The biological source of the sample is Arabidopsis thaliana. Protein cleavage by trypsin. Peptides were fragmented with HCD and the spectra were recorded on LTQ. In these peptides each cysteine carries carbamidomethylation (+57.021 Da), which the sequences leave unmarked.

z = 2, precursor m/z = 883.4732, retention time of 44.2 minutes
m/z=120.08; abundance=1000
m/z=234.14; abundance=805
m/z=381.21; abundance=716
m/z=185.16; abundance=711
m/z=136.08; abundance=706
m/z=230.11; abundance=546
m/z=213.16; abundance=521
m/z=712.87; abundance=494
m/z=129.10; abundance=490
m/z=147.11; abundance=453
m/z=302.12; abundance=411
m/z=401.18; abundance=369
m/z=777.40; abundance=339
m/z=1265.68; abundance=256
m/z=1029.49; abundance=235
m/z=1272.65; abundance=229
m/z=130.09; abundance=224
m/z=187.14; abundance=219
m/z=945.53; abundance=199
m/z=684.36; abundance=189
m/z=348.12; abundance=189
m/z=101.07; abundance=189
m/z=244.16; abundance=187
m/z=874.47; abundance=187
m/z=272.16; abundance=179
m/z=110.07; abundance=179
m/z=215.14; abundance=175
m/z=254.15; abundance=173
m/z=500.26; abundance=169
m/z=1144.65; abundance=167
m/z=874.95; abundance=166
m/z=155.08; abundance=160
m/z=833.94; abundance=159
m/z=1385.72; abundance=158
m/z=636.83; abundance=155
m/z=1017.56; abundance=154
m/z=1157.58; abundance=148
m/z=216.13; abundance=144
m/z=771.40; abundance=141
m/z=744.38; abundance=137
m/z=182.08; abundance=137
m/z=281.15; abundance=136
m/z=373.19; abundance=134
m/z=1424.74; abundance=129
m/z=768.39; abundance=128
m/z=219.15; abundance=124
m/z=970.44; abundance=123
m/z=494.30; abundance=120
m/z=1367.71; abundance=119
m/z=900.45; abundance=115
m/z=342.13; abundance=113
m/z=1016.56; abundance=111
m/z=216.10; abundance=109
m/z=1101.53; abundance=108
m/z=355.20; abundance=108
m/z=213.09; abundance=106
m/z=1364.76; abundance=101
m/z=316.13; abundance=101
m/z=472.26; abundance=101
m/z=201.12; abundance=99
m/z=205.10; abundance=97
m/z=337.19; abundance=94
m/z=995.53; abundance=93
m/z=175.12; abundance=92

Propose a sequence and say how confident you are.
VLEGPLKEEYNIFSK [near certain]

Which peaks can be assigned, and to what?
y1 +K = 147.11, y2 +S = 234.14, y3 +F = 381.21, y4 +I = 494.30, y6 +YN = 771.40, y7 +E = 900.45, y8 +E = 1029.49, y9 +K = 1157.58, y11 +PL = 1367.71, y11^2 = 684.36, y12 +G = 1424.74, y12^2 = 712.87, y13^2 +E = 777.40, y14^2 +L = 833.94, b2 +VL = 213.16, b9 = 995.53, b11 +YN = 1272.65, b11^2 = 636.83, b12 +I = 1385.72, y1-18 = 129.10, y1-17 = 130.09, y2-18 = 216.13, y13-18^2 = 768.39, a2 = 185.16, p-18^2 = 874.47, p-17^2 = 874.95, GP internal = 155.08, immonium F = 120.08, immonium Y = 136.08

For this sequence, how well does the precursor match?
The calculated m/z equals 883.4722; accordingly, the error equals +1.2 ppm.